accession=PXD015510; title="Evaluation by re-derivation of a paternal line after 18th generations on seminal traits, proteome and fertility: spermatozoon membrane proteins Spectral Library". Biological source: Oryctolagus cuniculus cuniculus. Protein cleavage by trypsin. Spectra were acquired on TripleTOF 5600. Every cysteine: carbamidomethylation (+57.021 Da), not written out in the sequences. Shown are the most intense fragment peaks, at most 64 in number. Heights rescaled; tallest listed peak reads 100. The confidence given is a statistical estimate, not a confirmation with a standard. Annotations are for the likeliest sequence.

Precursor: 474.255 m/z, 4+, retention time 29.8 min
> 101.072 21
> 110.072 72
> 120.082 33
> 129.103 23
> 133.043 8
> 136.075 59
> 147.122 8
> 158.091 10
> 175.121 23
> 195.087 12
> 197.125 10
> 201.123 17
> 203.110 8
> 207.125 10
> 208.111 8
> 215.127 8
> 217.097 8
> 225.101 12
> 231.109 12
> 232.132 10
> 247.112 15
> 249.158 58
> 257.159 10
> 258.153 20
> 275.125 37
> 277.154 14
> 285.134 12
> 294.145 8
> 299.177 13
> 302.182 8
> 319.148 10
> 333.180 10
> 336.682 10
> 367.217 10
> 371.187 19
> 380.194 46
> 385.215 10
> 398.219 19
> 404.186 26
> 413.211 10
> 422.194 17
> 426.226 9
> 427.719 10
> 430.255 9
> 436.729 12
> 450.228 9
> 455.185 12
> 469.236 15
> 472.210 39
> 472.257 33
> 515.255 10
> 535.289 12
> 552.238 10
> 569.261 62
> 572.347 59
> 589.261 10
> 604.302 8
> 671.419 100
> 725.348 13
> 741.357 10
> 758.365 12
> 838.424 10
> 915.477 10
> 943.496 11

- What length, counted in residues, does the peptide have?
  It has 16 residues.

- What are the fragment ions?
  Imm-H (110.07) | Imm-F (120.08) | Imm-C(cam) (133.04) | y1-NH3 (158.09) | y1 (175.12) | int SL (201.12) | b2 (275.13) | y4²⁺ (285.13) | b6-H2O²⁺ (371.19) | b6²⁺ (380.19) | int HFI (398.22) | b3-H2O (404.19) | b3 (422.19) | b7-H2O²⁺ (427.72) | b7²⁺ (436.73) | y3-NH3 (455.19) | y3 (472.21) | b8²⁺ (472.26) | y4-NH3 (552.24) | y4 (569.26) | y6 (725.35) | b6-H2O (741.36) | y7 (838.42) | b8 (943.50)

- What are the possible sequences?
  HHFIHSLALLGVPHCR
How sure: 0.99

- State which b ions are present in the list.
  b2, b3, b6, b7 and b8.

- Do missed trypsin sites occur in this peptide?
  No.

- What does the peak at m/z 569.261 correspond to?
  The peak at m/z 569.261 is assigned to y4, which represents the last 4 residues (PHCR), charge 1+.

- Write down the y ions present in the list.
  y1, y3, y4, y6 and y7.